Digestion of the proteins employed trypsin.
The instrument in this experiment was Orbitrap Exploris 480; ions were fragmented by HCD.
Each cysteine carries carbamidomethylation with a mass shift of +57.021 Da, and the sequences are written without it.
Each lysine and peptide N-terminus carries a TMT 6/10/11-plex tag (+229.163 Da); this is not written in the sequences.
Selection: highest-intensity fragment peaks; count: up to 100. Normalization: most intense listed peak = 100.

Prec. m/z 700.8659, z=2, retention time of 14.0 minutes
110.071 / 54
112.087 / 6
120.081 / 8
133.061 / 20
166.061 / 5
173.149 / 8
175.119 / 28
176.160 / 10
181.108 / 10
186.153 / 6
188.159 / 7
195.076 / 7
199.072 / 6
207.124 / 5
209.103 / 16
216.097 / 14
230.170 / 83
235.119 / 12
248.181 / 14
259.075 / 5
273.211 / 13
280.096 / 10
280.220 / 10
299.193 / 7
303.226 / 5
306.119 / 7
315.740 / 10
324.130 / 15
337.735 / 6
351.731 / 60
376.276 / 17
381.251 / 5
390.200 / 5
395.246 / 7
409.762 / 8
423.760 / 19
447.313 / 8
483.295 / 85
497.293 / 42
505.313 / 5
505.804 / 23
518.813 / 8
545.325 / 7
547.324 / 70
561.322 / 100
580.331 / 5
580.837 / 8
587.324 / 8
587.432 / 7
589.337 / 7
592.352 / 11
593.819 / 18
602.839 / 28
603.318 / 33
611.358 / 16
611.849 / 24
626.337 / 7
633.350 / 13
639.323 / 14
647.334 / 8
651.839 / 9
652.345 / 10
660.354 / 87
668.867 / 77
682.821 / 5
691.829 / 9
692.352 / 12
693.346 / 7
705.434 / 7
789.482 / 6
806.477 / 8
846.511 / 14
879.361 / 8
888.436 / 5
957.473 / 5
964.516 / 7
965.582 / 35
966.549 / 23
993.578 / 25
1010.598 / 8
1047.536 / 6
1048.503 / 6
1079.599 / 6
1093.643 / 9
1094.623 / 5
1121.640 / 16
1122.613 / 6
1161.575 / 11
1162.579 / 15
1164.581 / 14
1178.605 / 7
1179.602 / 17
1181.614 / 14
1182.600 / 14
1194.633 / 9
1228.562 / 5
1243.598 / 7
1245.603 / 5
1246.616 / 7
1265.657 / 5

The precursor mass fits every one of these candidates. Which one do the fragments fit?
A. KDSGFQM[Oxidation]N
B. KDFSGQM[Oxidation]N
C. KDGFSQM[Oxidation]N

(A)
Matched b and y ions: 10 for A, 7 for B and 7 for C.

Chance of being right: 99%
Assigned peaks: 120.081: imm(F), 133.061: y(1)+, 216.097: y(2)-CH4SO+, 230.170: tag ion, 280.096: y(2)+, 423.760: b(4)++, 497.293: b(5)++, 561.322: b(6)++, 587.432: b(1)+, 668.867: precursor-CH4SO++, 692.352: precursor-NH3++, 789.482: b(3)+, 846.511: b(4)+, 965.582: a(5)+, 993.578: b(5)+, 1093.643: a(6)+, 1121.640: b(6)+